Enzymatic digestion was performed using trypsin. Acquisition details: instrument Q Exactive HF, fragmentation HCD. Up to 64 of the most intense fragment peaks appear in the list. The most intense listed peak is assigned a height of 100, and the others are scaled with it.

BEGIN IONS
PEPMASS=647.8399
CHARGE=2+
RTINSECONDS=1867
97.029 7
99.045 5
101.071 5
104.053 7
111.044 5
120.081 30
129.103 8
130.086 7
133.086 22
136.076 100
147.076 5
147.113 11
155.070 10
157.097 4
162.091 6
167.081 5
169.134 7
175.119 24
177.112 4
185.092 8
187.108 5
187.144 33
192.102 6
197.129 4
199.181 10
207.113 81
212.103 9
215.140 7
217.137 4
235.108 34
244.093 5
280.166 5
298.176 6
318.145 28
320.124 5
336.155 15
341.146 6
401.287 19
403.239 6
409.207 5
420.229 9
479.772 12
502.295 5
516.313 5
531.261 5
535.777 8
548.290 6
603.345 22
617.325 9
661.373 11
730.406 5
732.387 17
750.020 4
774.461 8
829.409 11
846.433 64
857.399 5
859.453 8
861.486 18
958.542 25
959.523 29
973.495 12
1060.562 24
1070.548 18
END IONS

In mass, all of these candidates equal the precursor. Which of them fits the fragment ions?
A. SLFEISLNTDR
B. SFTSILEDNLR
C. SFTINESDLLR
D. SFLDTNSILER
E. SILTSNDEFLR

The answer is SFTINESDLLR, option C. Counting the matched b and y ions gives 1 for A, 5 for B, 10 for C, 3 for D and 2 for E.

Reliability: 0.90
Peaks accounted for: y1 175.12 | y3 401.29 | y4 516.31 | y5 603.35 | y6 732.39 | y7 846.43 | y8 959.52 | y9 1060.56 | b2 235.11 | b3 336.16 | y7-NH3 829.41 | b3-H2O 318.15 | a2 207.11 | internal TI-CO 187.14 | internal TI-H2O 197.13 | internal TI 215.14 | internal NE 244.09 | imm(F) 120.08